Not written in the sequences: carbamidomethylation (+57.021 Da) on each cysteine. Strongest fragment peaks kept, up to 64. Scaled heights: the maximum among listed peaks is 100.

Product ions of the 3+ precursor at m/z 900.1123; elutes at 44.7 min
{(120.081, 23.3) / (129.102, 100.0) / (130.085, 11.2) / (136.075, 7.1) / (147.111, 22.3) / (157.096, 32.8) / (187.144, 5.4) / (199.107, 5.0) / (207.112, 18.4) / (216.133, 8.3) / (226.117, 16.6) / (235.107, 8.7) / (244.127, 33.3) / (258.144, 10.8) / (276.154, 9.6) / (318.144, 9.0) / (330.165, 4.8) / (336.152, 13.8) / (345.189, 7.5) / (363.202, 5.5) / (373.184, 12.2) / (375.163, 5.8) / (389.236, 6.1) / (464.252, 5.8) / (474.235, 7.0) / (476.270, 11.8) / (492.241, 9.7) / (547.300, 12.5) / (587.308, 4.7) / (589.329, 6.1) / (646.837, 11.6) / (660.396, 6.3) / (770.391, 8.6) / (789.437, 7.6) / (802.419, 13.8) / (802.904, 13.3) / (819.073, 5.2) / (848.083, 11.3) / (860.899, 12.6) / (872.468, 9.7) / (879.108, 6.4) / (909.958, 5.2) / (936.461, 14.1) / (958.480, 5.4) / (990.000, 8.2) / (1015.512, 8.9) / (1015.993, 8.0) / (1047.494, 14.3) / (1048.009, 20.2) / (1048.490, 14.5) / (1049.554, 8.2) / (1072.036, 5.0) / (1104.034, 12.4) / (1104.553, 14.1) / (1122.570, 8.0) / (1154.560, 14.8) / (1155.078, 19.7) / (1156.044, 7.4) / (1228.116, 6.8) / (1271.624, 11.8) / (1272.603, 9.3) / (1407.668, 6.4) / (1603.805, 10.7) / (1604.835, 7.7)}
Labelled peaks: [(120.081, "Imm-F"), (129.102, "a2"), (130.085, "y1-NH3"), (147.111, "y1"), (157.096, "b2"), (207.112, "internal SF-CO"), (216.133, "a3"), (226.117, "b3-H2O"), (235.107, "internal SF"), (244.127, "b3"), (258.144, "y2-H2O"), (276.154, "y2"), (318.144, "internal SFT-H2O"), (330.165, "internal TID"), (336.152, "internal SFT"), (373.184, "b4-H2O"), (389.236, "y3"), (474.235, "b5-H2O"), (476.270, "y4"), (492.241, "b5"), (547.300, "y5"), (587.308, "b6-H2O"), (589.329, "y10 2+"), (646.837, "y11 2+"), (660.396, "y6"), (789.437, "y7"), (802.419, "y14 2+"), (819.073, "y21 3+"), (848.083, "y22 3+"), (872.468, "y8-CH4SO"), (909.958, "y16 2+"), (936.461, "y8"), (990.000, "y17 2+"), (1047.494, "y18 2+"), (1049.554, "y9"), (1104.034, "y19 2+"), (1122.570, "y20-CH4SO 2+"), (1154.560, "y20 2+"), (1228.116, "y21 2+"), (1271.624, "y22 2+"), (1407.668, "y12"), (1603.805, "y14")]
Rank 1: GVSFTIDCSKPVDDKIM(ox)EIASLEK
Confidence: 0.99
Modifications: oxidation on M17
Share of listed intensity explained: 74%
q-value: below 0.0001
Precursor neutral mass: 2697.315 Da

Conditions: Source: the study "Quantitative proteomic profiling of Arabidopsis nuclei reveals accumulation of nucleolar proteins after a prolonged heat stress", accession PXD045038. The biological material was derived from Arabidopsis thaliana. Sample details: strain: Col-0; material: seedling nuclei; time: 15-day-old seedlings; medium: MS medium with 1% sucrose; extract: nuclear protein extract. Protease for the digest: trypsin. What were the spectra measured on? Q Exactive Plus.